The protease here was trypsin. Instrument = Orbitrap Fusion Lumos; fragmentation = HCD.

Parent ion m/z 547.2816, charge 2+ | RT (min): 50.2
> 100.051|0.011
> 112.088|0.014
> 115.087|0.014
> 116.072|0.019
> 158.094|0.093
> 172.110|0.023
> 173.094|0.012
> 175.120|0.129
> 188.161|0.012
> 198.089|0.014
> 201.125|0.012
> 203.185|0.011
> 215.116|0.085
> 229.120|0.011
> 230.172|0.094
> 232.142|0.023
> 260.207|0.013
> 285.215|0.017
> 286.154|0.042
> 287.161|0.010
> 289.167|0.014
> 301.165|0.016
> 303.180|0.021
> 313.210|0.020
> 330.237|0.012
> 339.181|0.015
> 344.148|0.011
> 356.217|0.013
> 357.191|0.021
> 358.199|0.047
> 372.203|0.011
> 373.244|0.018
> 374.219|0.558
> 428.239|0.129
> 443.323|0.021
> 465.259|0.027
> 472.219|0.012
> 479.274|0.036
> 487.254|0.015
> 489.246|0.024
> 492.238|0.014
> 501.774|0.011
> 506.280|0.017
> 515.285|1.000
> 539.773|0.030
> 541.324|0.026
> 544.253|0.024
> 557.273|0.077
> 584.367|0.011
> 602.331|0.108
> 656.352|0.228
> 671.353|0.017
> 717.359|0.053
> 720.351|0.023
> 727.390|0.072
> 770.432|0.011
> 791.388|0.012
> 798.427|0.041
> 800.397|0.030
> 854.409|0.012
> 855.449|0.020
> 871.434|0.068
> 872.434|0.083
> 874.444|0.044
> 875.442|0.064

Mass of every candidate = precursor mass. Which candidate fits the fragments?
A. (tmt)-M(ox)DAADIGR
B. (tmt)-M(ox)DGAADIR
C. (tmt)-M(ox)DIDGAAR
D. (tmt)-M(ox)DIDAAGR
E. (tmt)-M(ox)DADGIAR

Candidate D. Totals of matched b and y ions: 5 for A, 4 for B, 7 for C, 10 for D and 4 for E.

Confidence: 0.99
Peak assignments: 175.120 y1; 232.142 y2; 303.180 y3; 374.219 y4; 489.246 y5; 602.331 y6; 717.359 y7; 492.238 b2; 720.351 b4; 791.388 b5; 158.094 y1-NH3; 215.116 y2-NH3; 286.154 y3-NH3; 357.191 y4-NH3; 472.219 y5-NH3; 428.239 b2-CH4SO; 541.324 b3-CH4SO; 656.352 b4-CH4SO; 727.390 b5-CH4SO; 798.427 b6-CH4SO; 855.449 b7-CH4SO; 515.285 precursor-CH4SO 2+; 344.148 int(DID); 112.088 imm. R-NH3; 230.172 tag ion